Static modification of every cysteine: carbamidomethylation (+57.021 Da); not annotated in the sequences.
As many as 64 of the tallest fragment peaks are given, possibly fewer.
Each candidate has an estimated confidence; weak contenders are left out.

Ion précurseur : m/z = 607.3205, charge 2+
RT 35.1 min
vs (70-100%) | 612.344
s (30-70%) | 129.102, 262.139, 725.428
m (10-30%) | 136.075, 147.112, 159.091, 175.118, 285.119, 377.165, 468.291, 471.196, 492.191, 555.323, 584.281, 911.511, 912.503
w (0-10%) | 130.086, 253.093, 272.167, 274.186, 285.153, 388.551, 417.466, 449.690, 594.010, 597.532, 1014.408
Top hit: AGSSWLGSPPVR
How sure: very high, 99%
Modified residues: none
Precursor error: +1.1 ppm
Bond coverage: 7 of 11
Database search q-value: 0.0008
Fragment annotation: 612.344 -> y_6+, 725.428 -> y_7+, 468.291 -> y_4+, 175.118 -> y_1+, 555.323 -> y_5+, 911.511 -> y_8+, 584.281 -> b_6-H2O+, 471.196 -> b_5-H2O+, 159.091 -> immonium W, 285.119 -> b_4-H2O+, 274.186 -> y_2+

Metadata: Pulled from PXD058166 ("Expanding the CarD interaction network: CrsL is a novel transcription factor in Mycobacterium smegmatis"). Biological source: Mycolicibacterium smegmatis. Sample details: material: cells; genotype: wild type (untagged); time: stationary phase (24 h); medium: Middlebrook 7H9 with 0.2% glycerol and 0.05% Tween 80; extract: anti-FLAG immunoprecipitation eluate. Digestion protease: trypsin. Instrument: Orbitrap Fusion Lumos; fragmentation: HCD.